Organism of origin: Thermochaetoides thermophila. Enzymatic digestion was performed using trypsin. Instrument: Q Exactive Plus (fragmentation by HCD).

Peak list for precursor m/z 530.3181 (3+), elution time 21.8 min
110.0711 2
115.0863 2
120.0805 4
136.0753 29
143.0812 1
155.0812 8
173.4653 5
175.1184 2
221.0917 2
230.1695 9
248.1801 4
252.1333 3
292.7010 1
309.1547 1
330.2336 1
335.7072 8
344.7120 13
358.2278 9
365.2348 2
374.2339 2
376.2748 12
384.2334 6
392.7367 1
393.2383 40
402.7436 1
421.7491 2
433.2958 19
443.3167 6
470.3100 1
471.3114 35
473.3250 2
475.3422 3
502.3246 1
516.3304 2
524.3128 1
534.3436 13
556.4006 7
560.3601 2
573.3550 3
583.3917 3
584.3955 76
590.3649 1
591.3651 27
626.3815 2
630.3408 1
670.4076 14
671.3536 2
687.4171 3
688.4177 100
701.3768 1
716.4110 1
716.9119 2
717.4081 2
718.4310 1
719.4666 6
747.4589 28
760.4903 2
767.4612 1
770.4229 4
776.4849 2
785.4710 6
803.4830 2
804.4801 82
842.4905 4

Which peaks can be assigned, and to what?
y1 +K[TMT6plex] (376.27), y2 +G (433.30), y3 +T (534.34), y4 +G (591.37), y5 +P (688.42), y5++ (344.71), y6 +P (785.47), y6++ (393.24), y7 +G (842.49), y7++ (421.75), b2 +[TMT6plex]-GA (358.23), b3 +L (471.31), b4 +L (584.40), b5 +Y (747.46), b6 +G (804.48), y3-H2O (516.33), y4-H2O (573.36), y5-H2O (670.41), y5-H2O++ (335.71), y6-H2O (767.46), y6-H2O++ (384.23), a2 (330.23), a3 (443.32), a4 (556.40), a5 (719.47), a6 (776.48), precursor-H2O+++ (524.31), internal-GP (155.08), internal-YG (221.09), internal-GPP (252.13), internal-GPPG (309.15), imm. Y (136.08), intact tag (230.17)

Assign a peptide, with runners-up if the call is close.
[TMT6plex]-GALLYGPPGTGK[TMT6plex], probability 99%

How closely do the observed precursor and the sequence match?
Calculated m/z: 530.3203; error: -4.1 ppm.

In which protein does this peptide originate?
26S proteasome regulatory subunit 7 homolog (CTHT_0054470, G0SBR1, Chaetomium thermophilum), residues 213 to 224.

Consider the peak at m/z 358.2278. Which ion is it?
The peak at m/z 358.2278 is b2: the first 2 residues (GA), charge 1+.

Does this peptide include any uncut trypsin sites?
No, none.